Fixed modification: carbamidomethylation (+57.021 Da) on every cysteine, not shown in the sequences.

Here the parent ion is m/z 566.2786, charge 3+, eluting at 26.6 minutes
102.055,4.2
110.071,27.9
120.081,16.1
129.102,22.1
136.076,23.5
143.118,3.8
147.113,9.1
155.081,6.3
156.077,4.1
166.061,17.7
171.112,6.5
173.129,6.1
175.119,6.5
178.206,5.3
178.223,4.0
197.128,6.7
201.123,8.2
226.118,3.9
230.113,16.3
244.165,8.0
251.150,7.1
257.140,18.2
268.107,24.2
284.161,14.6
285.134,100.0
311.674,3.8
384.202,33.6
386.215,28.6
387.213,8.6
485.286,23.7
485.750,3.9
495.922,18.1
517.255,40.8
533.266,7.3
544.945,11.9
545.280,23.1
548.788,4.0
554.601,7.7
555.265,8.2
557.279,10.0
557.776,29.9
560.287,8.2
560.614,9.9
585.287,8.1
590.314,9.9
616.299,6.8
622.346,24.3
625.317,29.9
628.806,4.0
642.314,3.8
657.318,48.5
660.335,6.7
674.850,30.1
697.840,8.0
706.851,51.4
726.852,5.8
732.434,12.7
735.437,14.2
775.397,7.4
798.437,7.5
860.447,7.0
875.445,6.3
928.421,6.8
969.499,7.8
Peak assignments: 102.055 -> E immonium; 110.071 -> H immonium; 120.081 -> F immonium; 155.081 -> internal PG; 230.113 -> y3; 251.150 -> internal LH; 257.140 -> a2; 285.134 -> b2; 311.674 -> y6++; 384.202 -> b3; 386.215 -> y4; 387.213 -> y4 13C; 485.286 -> y5; 517.255 -> y15+++; 544.945 -> p-CH4SO+++; 545.280 -> p-CH4SO+++ 13C; 560.287 -> p-H2O+++; 560.614 -> p-NH3+++; 585.287 -> y11++; 622.346 -> y6; 625.317 -> y13-CH4SO++; 628.806 -> y12++; 657.318 -> y13++; 674.850 -> y14-CH4SO++; 697.840 -> y14-H2O++; 706.851 -> y14++; 735.437 -> y7; 775.397 -> y15++; 969.499 -> y9
Hits:
#1 FHVGSAESM[Oxidation]LHVRPGG (prob. 99%)
Formula: C73H113N23O22S
Monoisotopic mass: 1695.8151 Da
Error: -0.7 ppm
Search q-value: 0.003
Order not fixed by the main ion series: A6-E7, S8-M9, P14-G16

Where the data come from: Conditions of this sample: run type: standard; material: synthetic tryptic peptide pool. Recorded with HCD fragmentation (instrument: Orbitrap Fusion ETD). These are synthetic peptides, not a digest.